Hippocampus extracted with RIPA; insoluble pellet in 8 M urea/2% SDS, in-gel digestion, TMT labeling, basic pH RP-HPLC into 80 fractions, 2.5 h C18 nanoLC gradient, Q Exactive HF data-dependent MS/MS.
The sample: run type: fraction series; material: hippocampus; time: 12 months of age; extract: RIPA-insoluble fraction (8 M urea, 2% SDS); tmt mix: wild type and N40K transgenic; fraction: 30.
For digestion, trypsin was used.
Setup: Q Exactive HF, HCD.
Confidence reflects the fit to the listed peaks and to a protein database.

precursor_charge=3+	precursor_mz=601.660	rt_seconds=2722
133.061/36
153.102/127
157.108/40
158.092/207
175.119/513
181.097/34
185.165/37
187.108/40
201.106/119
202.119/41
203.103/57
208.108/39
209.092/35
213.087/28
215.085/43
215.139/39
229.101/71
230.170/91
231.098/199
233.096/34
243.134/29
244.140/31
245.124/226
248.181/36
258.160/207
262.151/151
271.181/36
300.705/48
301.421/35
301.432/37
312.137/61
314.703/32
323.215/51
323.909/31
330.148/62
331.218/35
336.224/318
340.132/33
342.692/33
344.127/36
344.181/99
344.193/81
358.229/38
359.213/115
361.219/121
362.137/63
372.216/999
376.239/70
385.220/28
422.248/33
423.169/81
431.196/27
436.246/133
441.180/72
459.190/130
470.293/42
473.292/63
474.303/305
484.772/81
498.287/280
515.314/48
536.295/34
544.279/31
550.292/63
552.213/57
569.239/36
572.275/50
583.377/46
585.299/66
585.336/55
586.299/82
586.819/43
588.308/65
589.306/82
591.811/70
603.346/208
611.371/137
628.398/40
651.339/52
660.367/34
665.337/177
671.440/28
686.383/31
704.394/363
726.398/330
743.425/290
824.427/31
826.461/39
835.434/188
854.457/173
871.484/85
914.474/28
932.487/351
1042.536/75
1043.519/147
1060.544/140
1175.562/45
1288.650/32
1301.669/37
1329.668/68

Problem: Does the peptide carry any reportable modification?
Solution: Yes; a TMT 6/10/11-plex tag on the N-terminus.

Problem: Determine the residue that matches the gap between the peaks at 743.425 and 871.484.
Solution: That is a gap of 128.059, so it matches glutamine (Q) (residue mass 128.059).

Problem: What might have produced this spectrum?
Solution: (+229.16)-ERLDQPMTEIVSR (prob. 0.99)

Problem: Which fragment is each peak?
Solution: [(157.108, "y_1-H2O"), (158.092, "y_1-NH3"), (175.119, "y_1"), (187.108, "VS internal"), (201.106, "PM-CO internal"), (203.103, "TE-CO internal"), (213.087, "TE-H2O internal"), (215.085, "MT-H2O internal"), (215.139, "EI-CO internal"), (229.101, "PM internal"), (230.170, "whole tag"), (231.098, "TE internal"), (233.096, "MT internal"), (243.134, "EI internal"), (244.140, "y_2-H2O"), (245.124, "y_2-NH3"), (258.160, "b_2++"), (262.151, "y_2"), (312.137, "PMT-H2O internal"), (314.703, "b_3++"), (330.148, "PMT internal"), (331.218, "a_1"), (344.127, "MTE-H2O internal"), (344.181, "TEI internal"), (344.193, "y_3-NH3"), (359.213, "b_1"), (361.219, "y_3"), (362.137, "MTE internal"), (372.216, "b_4++"), (385.220, "RLD internal"), (436.246, "b_5++"), (459.190, "PMTE internal"), (474.303, "y_4"), (484.772, "b_6++"), (498.287, "b_2-NH3"), (515.314, "b_2"), (550.292, "b_7++"), (572.275, "PMTEI internal"), (585.336, "y_5-H2O"), (591.811, "b_8-H2O++"), (603.346, "y_5"), (611.371, "b_3-NH3"), (628.398, "b_3"), (665.337, "b_9++"), (686.383, "y_6-H2O"), (704.394, "y_6"), (726.398, "b_4-NH3"), (743.425, "b_4"), (835.434, "y_7"), (854.457, "b_5-NH3"), (871.484, "b_5"), (914.474, "y_8-H2O"), (932.487, "y_8"), (1042.536, "y_9-H2O"), (1043.519, "y_9-NH3"), (1060.544, "y_9"), (1175.562, "y_10"), (1288.650, "y_11"), (1301.669, "a_9"), (1329.668, "b_9")]

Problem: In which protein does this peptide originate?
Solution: Ubiquitin-like modifier-activating enzyme 1 (Uba1, Q02053), residues 1009 to 1021.

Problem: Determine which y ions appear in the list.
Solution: y1, y2, y3, y4, y5, y6, y7, y8, y9, y10 and y11.